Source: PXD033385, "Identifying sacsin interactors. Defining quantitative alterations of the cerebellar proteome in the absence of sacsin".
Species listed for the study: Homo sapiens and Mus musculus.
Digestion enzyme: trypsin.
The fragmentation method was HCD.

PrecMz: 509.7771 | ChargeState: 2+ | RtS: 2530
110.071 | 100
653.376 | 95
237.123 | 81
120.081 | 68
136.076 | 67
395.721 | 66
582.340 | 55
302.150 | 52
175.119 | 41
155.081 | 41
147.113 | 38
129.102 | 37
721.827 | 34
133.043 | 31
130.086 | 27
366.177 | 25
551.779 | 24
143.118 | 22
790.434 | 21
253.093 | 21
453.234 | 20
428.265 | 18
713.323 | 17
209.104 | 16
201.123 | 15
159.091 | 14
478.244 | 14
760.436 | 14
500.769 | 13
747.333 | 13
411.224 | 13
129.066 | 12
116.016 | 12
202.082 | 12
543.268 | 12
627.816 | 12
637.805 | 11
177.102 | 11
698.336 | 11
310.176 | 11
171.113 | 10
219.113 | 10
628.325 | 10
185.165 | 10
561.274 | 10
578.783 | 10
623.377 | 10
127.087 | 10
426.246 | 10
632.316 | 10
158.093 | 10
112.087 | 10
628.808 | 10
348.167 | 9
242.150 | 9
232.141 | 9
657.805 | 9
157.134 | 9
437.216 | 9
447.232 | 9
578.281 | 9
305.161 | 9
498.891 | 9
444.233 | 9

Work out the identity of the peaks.
imm(H) = 110.071, imm(R-NH3) = 112.087, imm(F) = 120.081, y1-NH3+ = 158.093, y1+ = 175.119, a2+ = 201.123, b4++ = 219.113, y2-NH3+ = 305.161, b3-H2O+ = 348.167, b3+ = 366.177, y6++ = 395.721, b4+ = 437.216, y7-H2O++ = 444.233, y7++ = 453.234, p-H2O++ = 500.769, y4+ = 582.340, y5+ = 653.376, y6+ = 790.434

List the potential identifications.
LDHAFLFR
Confidence: 0.99
Other contenders: none